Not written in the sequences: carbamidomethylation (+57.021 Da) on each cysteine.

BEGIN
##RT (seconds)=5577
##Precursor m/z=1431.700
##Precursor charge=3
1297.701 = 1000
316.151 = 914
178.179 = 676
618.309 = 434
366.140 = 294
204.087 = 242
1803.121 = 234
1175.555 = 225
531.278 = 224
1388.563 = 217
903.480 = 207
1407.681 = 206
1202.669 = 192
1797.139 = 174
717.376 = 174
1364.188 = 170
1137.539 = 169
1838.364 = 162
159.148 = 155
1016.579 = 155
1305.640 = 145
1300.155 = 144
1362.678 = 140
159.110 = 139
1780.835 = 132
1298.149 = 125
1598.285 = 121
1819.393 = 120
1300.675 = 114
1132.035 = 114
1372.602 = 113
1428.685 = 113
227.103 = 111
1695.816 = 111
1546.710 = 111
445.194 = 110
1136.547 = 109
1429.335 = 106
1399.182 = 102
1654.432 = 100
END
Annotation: 531.278 -> y_5 | 618.309 -> y_6 +S | 717.376 -> y_7 +V | 903.480 -> y_9 +SV | 1016.579 -> y_10 +L | 1202.669 -> y_12 +SV | 1305.640 -> y_25²⁺ | 1407.681 -> y_27²⁺ +GF | 1819.393 -> y_34²⁺ | 1132.035 -> b_20²⁺ | 1175.555 -> b_21²⁺ +S | 1695.816 -> b_31²⁺ | 1838.364 -> b_34²⁺ +SVV | 1372.602 -> b_25-H2O²⁺
ID: TQEPAEPQKDELLGFTDQ(deam)SFSPEDAESLSVLSVVSPDTAK
Chance of being right: 45%
Other candidates: TQEPAEPQ(deam)KDELLGFTDQSFSPEDAESLSVLSVVSPDTAK (25%); TQEPAEPQKDELLGFTDQSFSPEDAESLSVLSVVSPDTAK via the M+1 peak (10%); another sequence or form (20%)

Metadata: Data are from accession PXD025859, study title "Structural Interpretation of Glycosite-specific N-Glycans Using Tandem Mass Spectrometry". Conditions of this sample: organism: Mus musculus; material: brain; treatment: hexosaminidase. Digestion: trypsin. Acquisition: HCD on Orbitrap Fusion Lumos.